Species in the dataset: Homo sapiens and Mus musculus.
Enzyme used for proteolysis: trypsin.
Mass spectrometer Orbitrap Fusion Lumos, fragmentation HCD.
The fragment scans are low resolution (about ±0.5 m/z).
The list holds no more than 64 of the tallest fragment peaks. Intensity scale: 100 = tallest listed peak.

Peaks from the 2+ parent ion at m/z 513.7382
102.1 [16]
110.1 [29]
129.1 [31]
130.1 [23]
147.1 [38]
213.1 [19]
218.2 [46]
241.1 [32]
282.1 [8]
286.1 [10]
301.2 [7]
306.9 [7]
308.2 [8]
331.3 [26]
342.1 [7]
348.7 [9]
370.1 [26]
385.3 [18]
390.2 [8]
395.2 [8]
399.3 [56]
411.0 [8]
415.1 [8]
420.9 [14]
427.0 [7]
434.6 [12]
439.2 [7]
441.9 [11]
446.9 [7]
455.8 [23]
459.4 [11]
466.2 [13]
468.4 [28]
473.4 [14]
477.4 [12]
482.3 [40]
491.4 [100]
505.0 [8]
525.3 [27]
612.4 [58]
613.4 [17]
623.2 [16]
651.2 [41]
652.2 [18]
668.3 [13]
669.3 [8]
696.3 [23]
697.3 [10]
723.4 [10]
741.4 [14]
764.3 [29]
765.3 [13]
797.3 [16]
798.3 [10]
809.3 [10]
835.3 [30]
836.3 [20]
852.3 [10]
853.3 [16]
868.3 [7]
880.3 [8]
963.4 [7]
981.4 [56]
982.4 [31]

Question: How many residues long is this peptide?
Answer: Its length is 9 residues.

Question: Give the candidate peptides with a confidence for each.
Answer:
1) C(+125.05)GESGHLAK, probability 99%

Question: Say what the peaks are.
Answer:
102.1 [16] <unassigned>
110.1 [29] <imm H>
129.1 [31] <y_1-H2O>
130.1 [23] <unassigned>
147.1 [38] <y_1>
213.1 [19] <unassigned>
218.2 [46] <y_2>
241.1 [32] <unassigned>
282.1 [8] <unassigned>
286.1 [10] <b_2>
301.2 [7] <unassigned>
306.9 [7] <y_6++>
308.2 [8] <unassigned>
331.3 [26] <y_3>
342.1 [7] <unassigned>
348.7 [9] <unassigned>
370.1 [26] <unassigned>
385.3 [18] <unassigned>
390.2 [8] <unassigned>
395.2 [8] <unassigned>
399.3 [56] <unassigned>
411.0 [8] <unassigned>
415.1 [8] <b_3>
420.9 [14] <unassigned>
427.0 [7] <unassigned>
434.6 [12] <unassigned>
439.2 [7] <unassigned>
441.9 [11] <unassigned>
446.9 [7] <unassigned>
455.8 [23] <unassigned>
459.4 [11] <unassigned>
466.2 [13] <unassigned>
468.4 [28] <y_4>
473.4 [14] <unassigned>
477.4 [12] <unassigned>
482.3 [40] <unassigned>
491.4 [100] <unassigned>
505.0 [8] <precursor-H2O++>
525.3 [27] <y_5>
612.4 [58] <y_6>
613.4 [17] <y_6 M+1>
623.2 [16] <unassigned>
651.2 [41] <unassigned>
652.2 [18] <unassigned>
668.3 [13] <a_6>
669.3 [8] <unassigned>
696.3 [23] <b_6>
697.3 [10] <b_6 M+1>
723.4 [10] <y_7-H2O>
741.4 [14] <y_7>
764.3 [29] <unassigned>
765.3 [13] <unassigned>
797.3 [16] <unassigned>
798.3 [10] <unassigned>
809.3 [10] <b_7>
835.3 [30] <unassigned>
836.3 [20] <unassigned>
852.3 [10] <a_8>
853.3 [16] <unassigned>
868.3 [7] <unassigned>
880.3 [8] <b_8>
963.4 [7] <unassigned>
981.4 [56] <unassigned>
982.4 [31] <unassigned>